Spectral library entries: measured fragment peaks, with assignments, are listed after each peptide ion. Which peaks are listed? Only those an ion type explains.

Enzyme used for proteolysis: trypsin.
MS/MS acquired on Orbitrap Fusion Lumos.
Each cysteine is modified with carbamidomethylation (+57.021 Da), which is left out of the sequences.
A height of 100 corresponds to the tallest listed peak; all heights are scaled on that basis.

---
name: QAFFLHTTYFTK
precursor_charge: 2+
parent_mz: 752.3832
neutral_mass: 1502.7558
moz: [110.071,120.081,129.102,130.086,136.076,147.113,172.108,182.092,200.103,230.149,248.160,295.142,330.144,347.171,395.229,449.223,476.230,477.216,558.292,589.310,659.341,743.382,760.385,879.436,897.443,929.456,1010.528,1157.594,1304.660]
i: [25,100,35,22,33,30,33,22,35,11,46,10,19,45,26,21,13,11,17,12,24,14,48,18,69,10,32,32,26]
ion: ["imm(H)","imm(F)","y1-H2O","y1-NH3","imm(Y)","y1","a2","b2-H2O","b2","y2-H2O","y2","internal FF","b3-NH3","b3","y3","y7++","b4-H2O","b4-NH3","y4","b5-H2O","y5","precursor-H2O++","y6","y7-H2O","y7","b8-NH3","y8","y9","y10"]
Confidence: secure, 99%

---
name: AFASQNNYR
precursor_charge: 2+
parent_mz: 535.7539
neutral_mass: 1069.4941
moz: [101.070,120.081,136.075,158.092,159.076,175.118,191.118,198.087,216.098,219.112,290.149,338.181,391.186,417.697,452.227,549.243,566.266,677.302,694.327,764.332,781.357,834.389,835.367,852.394]
i: [3,40,4,3,4,10,72,3,3,39,6,4,3,4,4,3,21,4,18,3,66,4,5,100]
ion: ["imm(Q)","imm(F)","imm(Y)","y1-NH3","internal AS","y1","a2","internal SQ-H2O","internal SQ","b2","b3","y2","y6++","y7-H2O++","y3","y4-NH3","y4","y5-NH3","y5","y6-NH3","y6","y7-H2O","y7-NH3","y7"]
Confidence: secure, 99%

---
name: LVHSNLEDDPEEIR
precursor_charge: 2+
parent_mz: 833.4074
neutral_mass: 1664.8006
moz: [110.071,175.119,185.166,225.098,237.134,288.203,332.206,350.219,417.243,643.339,727.331,873.394,1002.434,1115.514,1229.555,1316.597]
i: [37,13,5,11,4,11,11,26,4,100,16,7,12,5,9,38]
ion: ["imm(H)","y1","a2","internal HS","internal VH","y2","b3-H2O","b3","y3","y5","y12++","y7","y8","y9","y10","y11"]
Confidence: secure, 99%